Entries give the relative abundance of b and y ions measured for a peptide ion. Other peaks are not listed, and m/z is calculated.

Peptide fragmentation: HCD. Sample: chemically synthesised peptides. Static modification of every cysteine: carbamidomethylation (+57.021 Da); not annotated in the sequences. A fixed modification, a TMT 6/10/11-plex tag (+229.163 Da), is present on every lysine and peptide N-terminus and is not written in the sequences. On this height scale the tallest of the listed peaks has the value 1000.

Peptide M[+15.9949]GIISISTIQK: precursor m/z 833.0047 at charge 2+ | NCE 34
376.276 ... 970 [y1]
377.206 ... 310 [b1]
434.227 ... 180 [b2]
504.334 ... 970 [y2]
547.311 ... 530 [b3]
617.418 ... 420 [y3]
660.395 ... 250 [b4]
718.466 ... 370 [y4]
747.427 ... 240 [b5]
805.498 ... 1000 [y5]
860.511 ... 120 [b6]
918.582 ... 340 [y6]
947.543 ... 70 [b7]
1005.614 ... 840 [y7]
1048.591 ... 70 [b8]
1118.698 ... 510 [y8]
1161.675 ... 50 [b9]
1231.782 ... 40 [y9]
1288.804 ... 260 [y10]

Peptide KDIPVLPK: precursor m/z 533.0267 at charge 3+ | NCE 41
237.168 ... 30 [y2²⁺]
294.218 ... 20 [b1²⁺]
351.731 ... 1000 [b2²⁺]
376.276 ... 130 [y1]
408.273 ... 140 [b3²⁺]
456.800 ... 150 [b4²⁺]
473.328 ... 540 [y2]
506.334 ... 110 [b5²⁺]
562.876 ... 20 [b6²⁺]
586.413 ... 80 [y3]
587.428 ... 30 [b1]
685.481 ... 20 [y4]
702.455 ... 120 [b2]
782.534 ... 60 [y5]
815.539 ... 30 [b3]
912.592 ... 10 [b4]
1011.660 ... 20 [b5]

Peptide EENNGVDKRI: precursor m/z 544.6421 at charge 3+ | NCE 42
132.102 ... 40 [y1]
288.203 ... 70 [y2]
323.234 ... 1000 [y3²⁺]
359.213 ... 280 [b1]
488.255 ... 310 [b2]
572.835 ... 60 [y8²⁺]
602.298 ... 370 [b3]
637.357 ... 100 [y9²⁺]
645.461 ... 150 [y3]
672.862 ... 180 [b8²⁺]
716.341 ... 140 [b4]
773.363 ... 320 [b5]
872.431 ... 70 [b6]
987.458 ... 380 [b7]

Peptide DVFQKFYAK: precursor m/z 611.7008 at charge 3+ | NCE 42
345.197 ... 1000 [b1]
376.276 ... 520 [y1]
444.266 ... 520 [b2]
447.313 ... 500 [y2]
538.829 ... 300 [b5²⁺]
557.855 ... 130 [y5²⁺]
591.334 ... 380 [b3]
610.376 ... 440 [y3]
612.363 ... 630 [b6²⁺]
621.884 ... 80 [y6²⁺]
693.895 ... 160 [b7²⁺]
695.418 ... 170 [y7²⁺]
719.393 ... 290 [b4]
729.413 ... 80 [b8²⁺]
744.953 ... 210 [y8²⁺]
757.445 ... 420 [y4]
1076.651 ... 20 [b5]
1223.719 ... 40 [b6]

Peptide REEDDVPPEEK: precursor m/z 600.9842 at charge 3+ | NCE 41
258.161 ... 20 [b2²⁺]
322.682 ... 50 [b3²⁺]
366.210 ... 200 [y4²⁺]
376.276 ... 160 [y1]
380.195 ... 270 [b4²⁺]
386.271 ... 30 [b1]
414.737 ... 190 [y5²⁺]
437.709 ... 1000 [b5²⁺]
464.271 ... 10 [y6²⁺]
487.243 ... 50 [b6²⁺]
505.318 ... 230 [y2]
515.314 ... 10 [b2]
535.769 ... 60 [b7²⁺]
634.361 ... 210 [y3]
644.357 ... 30 [b3]
731.414 ... 500 [y4]
759.383 ... 110 [b4]
828.466 ... 180 [y5]
874.410 ... 590 [b5]
927.535 ... 20 [y6]
973.479 ... 70 [b6]

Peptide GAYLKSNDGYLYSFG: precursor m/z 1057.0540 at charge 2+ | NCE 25
223.108 ... 30 [y2]
287.192 ... 20 [b1]
310.140 ... 20 [y3]
358.229 ... 40 [b2]
473.203 ... 30 [y4]
521.292 ... 30 [b3]
586.287 ... 20 [y5]
596.858 ... 40 [b7²⁺]
634.376 ... 40 [b4]
654.372 ... 890 [b8²⁺]
682.882 ... 40 [b9²⁺]
764.414 ... 350 [b10²⁺]
806.372 ... 50 [y7]
820.956 ... 840 [b11²⁺]
902.488 ... 1000 [b12²⁺]
946.004 ... 720 [b13²⁺]
991.634 ... 70 [b5]
1019.538 ... 390 [b14²⁺]
1078.666 ... 20 [b6]
1122.474 ... 20 [y10]
1192.709 ... 10 [b7]
1307.736 ... 110 [b8]
1479.732 ... 20 [y11]
1527.821 ... 30 [b10]
1640.905 ... 30 [b11]

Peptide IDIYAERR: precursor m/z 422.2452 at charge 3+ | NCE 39
166.114 ... 200 [y2²⁺]
175.119 ... 350 [y1]
230.635 ... 10 [y3²⁺]
266.154 ... 30 [y4²⁺]
331.220 ... 50 [y2]
343.254 ... 120 [b1]
347.685 ... 80 [y5²⁺]
404.227 ... 370 [y6²⁺]
458.281 ... 1000 [b2]
460.263 ... 30 [y3]
461.741 ... 70 [y7²⁺]
531.300 ... 70 [y4]
545.808 ... 20 [b7²⁺]
571.365 ... 220 [b3]
694.363 ... 40 [y5]
734.429 ... 50 [b4]
805.466 ... 20 [b5]
922.474 ... 10 [y7]
934.508 ... 10 [b6]

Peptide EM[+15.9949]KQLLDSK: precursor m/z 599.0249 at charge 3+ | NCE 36
359.213 ... 206 [b1]
376.276 ... 118 [y1]
432.257 ... 59 [b3²⁺]
463.308 ... 1000 [y2]
496.286 ... 147 [b4²⁺]
552.828 ... 177 [b5²⁺]
609.370 ... 88 [b6²⁺]
645.413 ... 206 [y7²⁺]
666.883 ... 265 [b7²⁺]
691.419 ... 382 [y4]
710.400 ... 29 [b8²⁺]
718.931 ... 59 [y8²⁺]
804.503 ... 177 [y5]
932.561 ... 88 [y6]
1217.733 ... 29 [b6]

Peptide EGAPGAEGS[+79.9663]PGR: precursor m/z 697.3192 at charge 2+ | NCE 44
175.119 ... 780 [y1]
329.193 ... 1000 [y3]
359.213 ... 450 [b1]
416.234 ... 650 [b2]
487.271 ... 910 [b3]
641.346 ... 350 [b5]
712.383 ... 320 [b6]
841.425 ... 300 [b7]
898.447 ... 90 [b8]

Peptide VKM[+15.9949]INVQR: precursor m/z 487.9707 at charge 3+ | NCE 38
175.119 ... 1000 [y1]
303.178 ... 54 [y2]
329.239 ... 162 [b1]
343.752 ... 257 [b2²⁺]
402.246 ... 41 [y3]
417.270 ... 135 [b3²⁺]
473.812 ... 81 [b4²⁺]
516.289 ... 135 [y4]
530.833 ... 324 [b5²⁺]
567.337 ... 54 [y7²⁺]
580.367 ... 108 [b6²⁺]
629.373 ... 81 [y5]
644.397 ... 54 [b7²⁺]

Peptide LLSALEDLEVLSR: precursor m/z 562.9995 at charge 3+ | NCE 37
175.119 ... 220 [y1]
262.151 ... 170 [y2]
343.254 ... 130 [b1]
375.235 ... 300 [y3]
456.338 ... 150 [b2]
474.303 ... 540 [y4]
543.370 ... 420 [b3]
603.346 ... 620 [y5]
614.407 ... 1000 [b4]
716.430 ... 320 [y6]
727.492 ... 430 [b5]
831.457 ... 460 [y7]
856.534 ... 150 [b6]
960.500 ... 280 [y8]
971.561 ... 690 [b7]

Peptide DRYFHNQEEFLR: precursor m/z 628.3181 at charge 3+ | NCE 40
175.119 ... 1000 [y1]
251.153 ... 210 [b2²⁺]
288.203 ... 100 [y2]
332.684 ... 80 [b3²⁺]
345.197 ... 170 [b1]
435.271 ... 230 [y3]
474.748 ... 200 [b5²⁺]
531.770 ... 400 [b6²⁺]
536.762 ... 60 [y8²⁺]
564.314 ... 260 [y4]
595.799 ... 220 [b7²⁺]
660.320 ... 340 [b8²⁺]
664.362 ... 60 [b3]
693.357 ... 210 [y5]
724.841 ... 550 [b9²⁺]
769.879 ... 80 [y11²⁺]
798.376 ... 50 [b10²⁺]
811.430 ... 80 [b4]
821.415 ... 200 [y6]
935.458 ... 380 [y7]
1072.517 ... 150 [y8]

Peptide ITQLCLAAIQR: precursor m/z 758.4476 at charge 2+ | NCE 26
175.119 ... 470 [y1]
303.178 ... 80 [y2]
343.254 ... 1000 [b1]
416.262 ... 60 [y3]
444.302 ... 250 [b2]
487.299 ... 110 [y4]
558.336 ... 110 [y5]
572.361 ... 250 [b3]
671.420 ... 110 [y6]
685.445 ... 260 [b4]
831.451 ... 320 [y7]
845.475 ... 200 [b5]
944.535 ... 210 [y8]
958.559 ... 170 [b6]
1029.596 ... 250 [b7]
1072.593 ... 240 [y9]
1100.634 ... 370 [b8]
1173.641 ... 960 [y10]
1213.718 ... 190 [b9]
1341.776 ... 190 [b10]